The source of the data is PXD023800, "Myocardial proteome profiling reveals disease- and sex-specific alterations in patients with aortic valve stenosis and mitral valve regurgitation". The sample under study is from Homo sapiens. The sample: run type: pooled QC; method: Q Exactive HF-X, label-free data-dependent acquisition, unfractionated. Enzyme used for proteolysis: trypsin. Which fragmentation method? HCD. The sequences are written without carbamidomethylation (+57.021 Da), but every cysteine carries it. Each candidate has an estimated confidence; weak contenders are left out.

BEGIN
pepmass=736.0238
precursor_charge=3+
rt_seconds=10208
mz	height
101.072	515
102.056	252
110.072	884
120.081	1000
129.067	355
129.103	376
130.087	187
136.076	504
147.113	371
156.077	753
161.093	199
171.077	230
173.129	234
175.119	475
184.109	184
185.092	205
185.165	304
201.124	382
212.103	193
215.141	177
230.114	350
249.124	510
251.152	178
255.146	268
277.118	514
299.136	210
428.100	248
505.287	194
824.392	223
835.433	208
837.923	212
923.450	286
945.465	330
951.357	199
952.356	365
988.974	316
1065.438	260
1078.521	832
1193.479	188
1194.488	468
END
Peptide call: GATSSQAQFHLPMDMVHLVH
ID confidence: probable, 90%
Chemical formula: C96H148N28O28S2; Monoisotopic mass: 2205.0459 Da; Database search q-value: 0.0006; Taxon: Homo sapiens; Observed mass: 2205.050 Da; Cleavage: one end was not made by the enzyme; Order taken from the database: G1-A2, S5-Q6, A7-L11, P12-V16, H17-L18
Identified fragments: immonium F 120.081, immonium H 110.072, y9 1078.521, y1 156.077, a2 101.072, b2 129.067, b3 230.114, y16++ 945.465, y17++ 988.974, y2 255.146, y14++ 837.923, b4-H2O 299.136, y4 505.287, b3-H2O 212.103, HL internal 251.152